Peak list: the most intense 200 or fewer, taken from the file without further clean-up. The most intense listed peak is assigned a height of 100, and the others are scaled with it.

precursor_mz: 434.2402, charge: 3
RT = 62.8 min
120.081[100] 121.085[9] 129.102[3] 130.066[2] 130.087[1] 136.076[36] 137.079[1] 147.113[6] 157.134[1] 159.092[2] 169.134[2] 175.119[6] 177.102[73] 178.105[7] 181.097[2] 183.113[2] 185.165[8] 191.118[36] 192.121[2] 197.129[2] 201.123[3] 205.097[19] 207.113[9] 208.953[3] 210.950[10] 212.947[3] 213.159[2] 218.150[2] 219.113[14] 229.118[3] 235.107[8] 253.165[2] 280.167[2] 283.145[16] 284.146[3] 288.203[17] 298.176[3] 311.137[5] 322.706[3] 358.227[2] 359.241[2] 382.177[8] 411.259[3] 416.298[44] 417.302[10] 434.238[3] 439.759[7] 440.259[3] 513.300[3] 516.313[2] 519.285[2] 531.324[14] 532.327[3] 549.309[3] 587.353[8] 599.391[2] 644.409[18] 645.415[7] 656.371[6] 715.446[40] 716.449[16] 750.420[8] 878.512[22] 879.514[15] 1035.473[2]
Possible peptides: {"GFAFYALDLRK": "almost certain"}
Mods: none
Molecular formula: C63H93N15O15
Precursor mass error: +0.9 ppm
Intensity explained: 84%
Bond coverage: 7 of 10
Explained peaks: 147.113 y1, 416.298 y3, 531.324 y4, 644.409 y5, 322.706 y5²⁺, 715.446 y6, 358.227 y6²⁺, 878.512 y7, 439.759 y7²⁺, 205.097 b2, 129.102 y1-H2O, 130.087 y1-NH3, 177.102 a2, 434.238 precursor³⁺, 191.118 int FA-CO, 201.123 int LD-CO, 207.113 int YA-CO, 219.113 int FA, 229.118 int LD, 235.107 int YA, 283.145 int FY-CO, 311.137 int FY, 382.177 int AFY, 120.081 imm F, 136.076 imm Y, 121.085 imm F iso1, 137.079 imm Y iso1, 178.105 a2 iso1, 192.121 int FA-CO iso1, 284.146 int FY-CO iso1, 417.302 y3 iso1, 440.259 y7²⁺ iso1, 532.327 y4 iso1, 645.415 y5 iso1, 716.449 y6 iso1, 879.514 y7 iso1

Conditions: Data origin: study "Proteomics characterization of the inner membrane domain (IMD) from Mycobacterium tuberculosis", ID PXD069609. The sample material stems from Mycobacterium tuberculosis TBR27. The sample: material: inner membrane domain fraction; medium: Middlebrook 7H9 with OADC. Enzymatic digestion was performed using trypsin. For these measurements the instrument was Q Exactive.